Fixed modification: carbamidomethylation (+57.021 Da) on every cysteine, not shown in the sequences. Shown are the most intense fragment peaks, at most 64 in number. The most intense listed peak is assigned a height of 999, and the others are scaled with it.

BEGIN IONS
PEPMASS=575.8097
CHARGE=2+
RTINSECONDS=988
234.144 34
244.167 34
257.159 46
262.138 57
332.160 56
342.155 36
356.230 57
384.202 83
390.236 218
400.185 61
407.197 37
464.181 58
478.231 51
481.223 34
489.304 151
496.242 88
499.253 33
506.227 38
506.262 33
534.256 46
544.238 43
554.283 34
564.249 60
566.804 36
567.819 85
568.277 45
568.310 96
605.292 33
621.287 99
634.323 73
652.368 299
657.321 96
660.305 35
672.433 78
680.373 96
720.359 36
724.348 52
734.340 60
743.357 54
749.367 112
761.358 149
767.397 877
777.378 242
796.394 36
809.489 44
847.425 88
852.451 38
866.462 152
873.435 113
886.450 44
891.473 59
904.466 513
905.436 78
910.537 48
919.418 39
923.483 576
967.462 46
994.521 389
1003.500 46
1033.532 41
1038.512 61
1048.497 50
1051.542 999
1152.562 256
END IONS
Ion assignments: 1051.54 y10; 767.40 y6; 923.48 y8; 994.52 y9; 652.37 y5; 390.24 y3; 866.46 y7; 489.30 y4; 384.20 y6(2+); 262.14 y2; 1033.53 y10-18; 566.80 prec-18(2+); 499.25 b6; 506.26 internal DYVK
Best match: VGAGVDYVKDK
Match probability: 0.99
Could also be: -
PTMs: none; Calculated mass: 1149.6030 Da; Explained intensity: 51%; Cleavages seen: 9 of 10; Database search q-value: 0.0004; Precursor neutral mass: 1149.605 Da; Residues the ladder does not order: D10-K11

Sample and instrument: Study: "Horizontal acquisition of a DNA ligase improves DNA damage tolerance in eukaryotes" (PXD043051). Sampled organism(s): Adineta vaga. Experimental condition: material: whole animal soluble protein extract. The sample was digested using trypsin. The instrument used was timsTOF Pro.